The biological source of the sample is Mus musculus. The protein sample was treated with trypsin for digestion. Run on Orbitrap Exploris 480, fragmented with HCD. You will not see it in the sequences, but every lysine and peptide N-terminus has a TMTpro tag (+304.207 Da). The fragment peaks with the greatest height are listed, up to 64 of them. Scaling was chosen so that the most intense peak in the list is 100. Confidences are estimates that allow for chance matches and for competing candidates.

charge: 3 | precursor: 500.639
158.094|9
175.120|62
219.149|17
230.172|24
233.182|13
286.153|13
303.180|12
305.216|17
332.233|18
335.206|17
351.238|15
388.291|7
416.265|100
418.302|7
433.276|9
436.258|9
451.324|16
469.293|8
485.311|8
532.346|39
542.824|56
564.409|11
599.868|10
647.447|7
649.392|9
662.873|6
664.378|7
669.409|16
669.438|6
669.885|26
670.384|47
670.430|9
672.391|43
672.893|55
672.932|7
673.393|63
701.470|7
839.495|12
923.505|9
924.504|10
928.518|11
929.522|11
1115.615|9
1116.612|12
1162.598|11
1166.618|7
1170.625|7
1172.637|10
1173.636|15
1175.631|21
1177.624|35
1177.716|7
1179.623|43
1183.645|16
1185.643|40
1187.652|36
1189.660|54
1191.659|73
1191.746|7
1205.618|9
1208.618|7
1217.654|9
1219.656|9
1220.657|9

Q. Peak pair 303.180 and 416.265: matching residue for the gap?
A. A gap of 113.085 fits leucine or isoleucine (L/I), residue mass 113.084.

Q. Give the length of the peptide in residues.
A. Residues: 7.

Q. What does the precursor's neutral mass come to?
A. 1498.895 Da, found by subtracting 1.00728 from the m/z and multiplying the difference by 3.

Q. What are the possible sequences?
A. MKTDIQR - 95%

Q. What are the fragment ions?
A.
y1-NH3: 158.09
y1: 175.12
y2-NH3: 286.15
y2: 303.18
whole tag: 305.22
y3: 416.27
b1: 436.26
b3²⁺: 485.31
b4²⁺: 542.82
internal KTD: 649.39

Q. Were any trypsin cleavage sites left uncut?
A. After K2; 1 in total.

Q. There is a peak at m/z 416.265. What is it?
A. That peak, m/z 416.265, is y3: the last 3 residues (IQR), charge 1+.

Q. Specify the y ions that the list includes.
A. y1, y2 and y3.